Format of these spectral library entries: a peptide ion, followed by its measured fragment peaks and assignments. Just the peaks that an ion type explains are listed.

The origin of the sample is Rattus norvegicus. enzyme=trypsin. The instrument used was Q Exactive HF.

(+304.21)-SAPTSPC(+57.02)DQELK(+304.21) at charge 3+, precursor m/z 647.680
157.097 3 internal-SP-28
185.092 2 internal-SP
230.096 17 internal-PC(+57.02)-28
244.093 6 internal-DQ
258.091 24 internal-PC(+57.02)
258.108 4 internal-QE
276.065 5 internal-C(+57.02)D
305.214 8 whole tag
373.117 30 internal-PC(+57.02)D
373.135 3 internal-DQE
392.246 22 b1
404.123 6 internal-C(+57.02)DQ
435.288 7 a2
445.273 6 b2-18
451.320 91 y1
460.150 4 internal-SPC(+57.02)D
463.283 66 b2
501.176 21 internal-PC(+57.02)DQ
560.336 4 b3
564.404 79 y2
630.219 13 internal-PC(+57.02)DQE
633.389 7 a4
643.373 19 b4-18
661.384 41 b4
675.436 7 y3-18
693.447 38 y3
720.421 24 a5
730.405 47 b5-18
748.416 100 b5
803.494 7 y4-18
804.478 17 y4-17
821.505 13 y4
919.505 4 y5-17
936.532 19 y5
977.505 4 a7
1005.497 7 b7
1096.563 8 y6
1120.526 9 b8
1193.615 20 y7
1377.625 5 b10
Posterior probability: 0.99

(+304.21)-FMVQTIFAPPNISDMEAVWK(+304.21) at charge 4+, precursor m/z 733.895
120.081 13 imm F
159.092 16 imm W
212.103 18 internal-PN
228.134 3 internal-VQ
305.214 4 whole tag
309.156 14 internal-PPN
325.185 4 internal-PNI
422.240 13 internal-PPNI
451.320 53 y1
452.283 12 b1
509.271 6 internal-PPNIS
527.245 3 internal-PNISD
583.323 45 b2
620.373 14 y2-17
624.299 23 internal-PPNISD
637.399 100 y2
654.397 4 a3
682.391 66 b3
736.468 18 y3
807.505 13 y4
810.450 41 b4
883.502 4 a5
893.487 89 b5-18
911.497 66 b5
936.546 6 y5
996.587 3 a6
1006.571 26 b6-18
1024.582 21 b6
1067.587 5 y6
1153.638 3 b7-18
1171.650 19 b7
1182.616 3 y7
1224.676 9 b8-18
1242.688 23 b8
1269.647 8 y8
1593.827 5 y11
1672.864 4 y12-18
1690.878 62 y12
Posterior probability: 0.99

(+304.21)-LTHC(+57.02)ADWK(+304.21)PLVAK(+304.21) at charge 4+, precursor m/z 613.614
110.071 55 imm H
183.149 14 internal-PL-28
211.144 13 internal-PL
305.214 38 whole tag
347.102 8 internal-C(+57.02)AD
408.721 20 b4(2+)
418.298 17 b1
451.320 29 y1
519.346 42 b2
522.357 46 y2
621.425 36 y3
628.410 19 a3
656.405 40 b3
734.415 9 internal-DWK(+304.21)
734.508 12 y4
805.453 9 internal-ADWK(+304.21)
831.562 80 y5
887.472 9 b5
1002.499 100 b6
1160.583 19 a7
1188.579 12 b7
1263.864 17 y6
1449.943 12 y7
1564.970 8 y8
1592.886 11 a8
1620.880 54 b8
Posterior probability: 0.99

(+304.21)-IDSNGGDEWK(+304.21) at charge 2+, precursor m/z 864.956
305.214 8 whole tag
390.303 6 a1
418.298 12 b1
451.320 16 y1
533.325 16 b2
620.357 3 b3
637.399 12 y2
706.405 1 a4
734.402 6 b4
748.430 3 y3-18
766.441 15 y3
791.422 3 b5
848.442 3 b6
855.949 5 precursor-18(2+)
881.468 2 y4
938.489 4 y5
946.445 1 b7-17
963.470 18 b7
995.511 7 y6
1064.517 2 a8
1075.486 1 b8-17
1092.514 14 b8
1109.554 4 y7
1196.586 14 y8
1250.596 5 a9
1278.591 7 b9
1294.589 1 y9-17
1311.614 11 y9
1728.901 100 precursor
Posterior probability: 0.99